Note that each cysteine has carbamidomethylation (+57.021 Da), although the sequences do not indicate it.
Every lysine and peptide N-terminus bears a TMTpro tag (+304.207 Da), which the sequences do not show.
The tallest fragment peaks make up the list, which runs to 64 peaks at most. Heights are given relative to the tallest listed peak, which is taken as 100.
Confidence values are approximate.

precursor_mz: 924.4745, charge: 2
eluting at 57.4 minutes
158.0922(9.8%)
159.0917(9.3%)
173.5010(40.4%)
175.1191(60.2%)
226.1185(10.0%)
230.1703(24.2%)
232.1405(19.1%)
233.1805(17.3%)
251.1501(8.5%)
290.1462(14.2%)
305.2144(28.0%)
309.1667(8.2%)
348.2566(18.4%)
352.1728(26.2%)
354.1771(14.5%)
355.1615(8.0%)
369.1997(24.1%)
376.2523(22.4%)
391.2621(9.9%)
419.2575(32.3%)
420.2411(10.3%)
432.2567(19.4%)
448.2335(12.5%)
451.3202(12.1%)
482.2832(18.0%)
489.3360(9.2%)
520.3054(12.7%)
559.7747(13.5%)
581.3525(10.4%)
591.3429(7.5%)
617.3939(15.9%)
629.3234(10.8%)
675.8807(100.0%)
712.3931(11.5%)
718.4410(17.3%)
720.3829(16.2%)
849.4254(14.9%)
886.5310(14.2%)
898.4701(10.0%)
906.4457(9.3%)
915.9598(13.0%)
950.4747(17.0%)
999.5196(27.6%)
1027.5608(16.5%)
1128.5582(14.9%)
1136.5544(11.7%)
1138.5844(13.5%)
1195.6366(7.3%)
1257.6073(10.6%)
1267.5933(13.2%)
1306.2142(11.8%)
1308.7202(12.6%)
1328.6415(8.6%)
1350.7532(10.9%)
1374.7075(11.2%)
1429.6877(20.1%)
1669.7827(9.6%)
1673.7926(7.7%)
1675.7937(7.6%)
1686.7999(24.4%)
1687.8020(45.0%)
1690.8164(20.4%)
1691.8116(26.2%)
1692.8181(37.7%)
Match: NTAEETWMVIHGR
ID confidence: 0.99
Modifications: only the fixed ones
Formula: C74[13C]7H127N21[15N]2O24S
Calculated monoisotopic mass: 1846.9321 Da
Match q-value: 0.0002
Protein: Cytochrome b5 type B (Cyb5b, P04166)
Residues: 32-44
Observed mass: 1846.934 Da
Order not shown by the fragments: none
Ions assigned:
158.0922(9.8%) y1-NH3
159.0917(9.3%) imm W
173.5010(40.4%) ?
175.1191(60.2%) y1
226.1185(10.0%) ?
230.1703(24.2%) ?
232.1405(19.1%) y2
233.1805(17.3%) ?
251.1501(8.5%) ?
290.1462(14.2%) ?
305.2144(28.0%) cleaved tag
309.1667(8.2%) ?
348.2566(18.4%) ?
352.1728(26.2%) y3-NH3
354.1771(14.5%) ?
355.1615(8.0%) ?
369.1997(24.1%) y3
376.2523(22.4%) ?
391.2621(9.9%) a1
419.2575(32.3%) b1
420.2411(10.3%) ?
432.2567(19.4%) ?
448.2335(12.5%) ?
451.3202(12.1%) ?
482.2832(18.0%) y4
489.3360(9.2%) ?
520.3054(12.7%) b2
559.7747(13.5%) ?
581.3525(10.4%) y5
591.3429(7.5%) b3
617.3939(15.9%) ?
629.3234(10.8%) ?
675.8807(100.0%) ?
712.3931(11.5%) y6
718.4410(17.3%) ?
720.3829(16.2%) b4
849.4254(14.9%) b5
886.5310(14.2%) ?
898.4701(10.0%) y7
906.4457(9.3%) ?
915.9598(13.0%) prec-NH3++
950.4747(17.0%) b6
999.5196(27.6%) y8
1027.5608(16.5%) ?
1128.5582(14.9%) y9
1136.5544(11.7%) b7
1138.5844(13.5%) ?
1195.6366(7.3%) ?
1257.6073(10.6%) y10
1267.5933(13.2%) b8
1306.2142(11.8%) ?
1308.7202(12.6%) ?
1328.6415(8.6%) y11
1350.7532(10.9%) ?
1374.7075(11.2%) ?
1429.6877(20.1%) y12
1669.7827(9.6%) ?
1673.7926(7.7%) ?
1675.7937(7.6%) ?
1686.7999(24.4%) ?
1687.8020(45.0%) ?
1690.8164(20.4%) ?
1691.8116(26.2%) ?
1692.8181(37.7%) ?

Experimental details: Origin (species): Rattus norvegicus. The sample: material: whole brain. Proteolytic enzyme: trypsin. Acquired on Orbitrap Fusion with HCD.